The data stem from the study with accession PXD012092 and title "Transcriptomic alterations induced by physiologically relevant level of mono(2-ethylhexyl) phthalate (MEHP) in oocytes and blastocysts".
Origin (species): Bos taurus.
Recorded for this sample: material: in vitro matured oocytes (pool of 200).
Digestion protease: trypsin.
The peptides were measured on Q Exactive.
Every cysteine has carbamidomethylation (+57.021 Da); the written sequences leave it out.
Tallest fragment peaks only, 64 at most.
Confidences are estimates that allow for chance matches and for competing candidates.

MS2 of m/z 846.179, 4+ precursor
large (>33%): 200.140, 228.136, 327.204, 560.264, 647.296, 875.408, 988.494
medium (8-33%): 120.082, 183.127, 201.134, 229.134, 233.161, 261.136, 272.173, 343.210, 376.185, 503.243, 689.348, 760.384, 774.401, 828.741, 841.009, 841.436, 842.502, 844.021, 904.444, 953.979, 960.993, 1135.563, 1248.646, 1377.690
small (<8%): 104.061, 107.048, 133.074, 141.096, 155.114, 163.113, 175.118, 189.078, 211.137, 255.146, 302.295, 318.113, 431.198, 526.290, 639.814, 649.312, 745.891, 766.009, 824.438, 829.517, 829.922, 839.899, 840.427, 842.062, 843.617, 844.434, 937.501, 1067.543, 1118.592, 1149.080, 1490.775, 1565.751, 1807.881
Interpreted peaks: 228.136 = b2 | 200.140 = a2 | 647.296 = y6 | 875.408 = y8 | 560.264 = y5 | 327.204 = b3 | 988.494 = y9 | 1135.563 = y10 | 120.082 = imm(F) | 760.384 = y7 | 272.173 = y2 | 376.185 = int. FLD | 1377.690 = y12 | 689.348 = y12 2+ | 343.210 = y3 | 503.243 = y4 | 1248.646 = y11 | 431.198 = int. LGME | 937.501 = b18 2+ | 255.146 = y2-NH3 | 318.113 = int. GME | 175.118 = y1 | 526.290 = int. PLSLD | 1067.543 = b20 2+ | 1565.751 = y14
Sequences that fit: {"NIVPLSLDSPTHAVCVLGMEIFLDISGCAPR": "90%"}
Modified residues: only the fixed ones; Elemental formula: C148H241N39O45S3; Share of listed intensity explained: 67%; Bond coverage: 16 of 30; From protein: Protein-arginine deiminase (PADI6, A0AAA9TGP5); Location: 5-35; Organism: Bos taurus; Precursor neutral mass: 3380.687 Da; Stretches of unproven order: N1-I2, P4-L17